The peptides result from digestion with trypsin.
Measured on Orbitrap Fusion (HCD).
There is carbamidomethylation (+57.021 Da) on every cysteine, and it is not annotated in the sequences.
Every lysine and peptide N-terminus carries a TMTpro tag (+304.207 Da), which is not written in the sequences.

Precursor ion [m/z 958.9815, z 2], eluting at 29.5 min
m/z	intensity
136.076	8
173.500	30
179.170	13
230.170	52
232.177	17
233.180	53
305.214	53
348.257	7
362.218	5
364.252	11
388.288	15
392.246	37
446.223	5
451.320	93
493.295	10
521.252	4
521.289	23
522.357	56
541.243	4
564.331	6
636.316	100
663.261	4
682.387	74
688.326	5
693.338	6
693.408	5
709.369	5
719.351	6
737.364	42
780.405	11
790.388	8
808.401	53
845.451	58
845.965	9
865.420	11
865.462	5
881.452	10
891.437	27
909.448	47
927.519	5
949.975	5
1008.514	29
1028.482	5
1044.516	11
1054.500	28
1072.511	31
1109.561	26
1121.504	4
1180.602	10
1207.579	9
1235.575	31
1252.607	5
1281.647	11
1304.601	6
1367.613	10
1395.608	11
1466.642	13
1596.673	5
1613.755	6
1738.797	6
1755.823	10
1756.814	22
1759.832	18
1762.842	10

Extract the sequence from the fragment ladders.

For the precursor at m/z 958.9815 in charge state 2+, the neutral mass is 1915.948 Da.

The y-ion series, read from the C-terminus, with a start of 19.018 (water plus a proton):
y1 451.320: +432.302 = K(+304.21)
y2 522.357: +71.037 = A
y3 682.387: +160.030 = C(+57.02)
y4 845.451: +163.064 = Y
y5 1008.514: +163.063 = Y
y6 1109.561: +101.047 = T
y7 1180.602: +71.041 = A
y8 1281.647: +101.045 = T
Remainder from the last y ion to MH+: 635.31 = an unassigned stretch

The b series goes from the N-terminus, and its starting value is a proton (1.007):
b1 392.246: +391.239 = S with the terminal +304.21
b2 521.289: +129.043 = E
b3 636.316: +115.027 = D
b4 737.364: +101.048 = T
b5 808.401: +71.037 = A
b6 909.448: +101.047 = T
b7 1072.511: +163.063 = Y
b8 1235.575: +163.064 = Y
b9 1395.608: +160.033 = C(+57.02)
b10 1466.642: +71.034 = A
From the end of the b ladder to the whole peptide (MH+, less water): 432.30 = K(+304.21)

With a calculated mass of 1915.948 Da, SEDTATYYCAK is the matched peptide.

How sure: secure, 99%
Peak assignments: 636.316 [b3], 451.320 [y1], 682.387 [y3], 845.451 [y4], 522.357 [y2], 808.401 [b5], 305.214 [intact tag], 909.448 [b6], 737.364 [b4], 392.246 [b1], 1072.511 [b7], 1235.575 [b8], 1008.514 [y5], 1054.500 [b7-H2O], 891.437 [b6-H2O], 1109.561 [y6], 521.289 [b2], 1466.642 [b10], 1281.647 [y8], 364.252 [a1], 1044.516 [a7], 1395.608 [b9], 780.405 [a5], 881.452 [a6], 1367.613 [a9], 493.295 [a2], 1180.602 [y7], 1207.579 [a8], 790.388 [b5-H2O], 136.076 [immonium Y], 719.351 [b4-H2O], 709.369 [a4], 949.975 [precursor-H2O(2+)]